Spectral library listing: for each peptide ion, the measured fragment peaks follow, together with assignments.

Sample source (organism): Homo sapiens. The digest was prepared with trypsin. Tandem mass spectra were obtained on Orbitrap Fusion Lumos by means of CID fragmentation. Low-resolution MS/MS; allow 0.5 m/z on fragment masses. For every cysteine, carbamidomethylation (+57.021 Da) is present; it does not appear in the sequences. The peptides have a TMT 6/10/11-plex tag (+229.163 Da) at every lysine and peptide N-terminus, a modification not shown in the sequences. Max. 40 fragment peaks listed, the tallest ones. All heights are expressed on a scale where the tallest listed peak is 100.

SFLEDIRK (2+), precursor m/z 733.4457
230.15 4
317.17 3 b1
376.20 11 y1
453.14 3
464.21 3 b2
554.78 5
577.28 4 b3
628.39 5 y3-NH3
644.43 3
645.39 100 y3
646.32 12 y3 M+1
654.68 5
655.60 3
694.33 5
703.41 8
706.29 8 b4
712.32 5
715.64 2
716.37 4
718.40 3
724.26 9 prec-H2O++
724.87 26
760.38 6 y4
803.36 2 b5-H2O
820.32 3
821.31 97 b5
822.27 15 b5 M+1
889.41 2 y5
1002.46 3 y6
1013.37 3
1021.14 4
1090.41 8 b7
1108.42 2
1149.45 3
1236.49 3
1307.57 3
1308.56 13
1309.49 4
1310.52 5
1311.58 8
How sure: near certain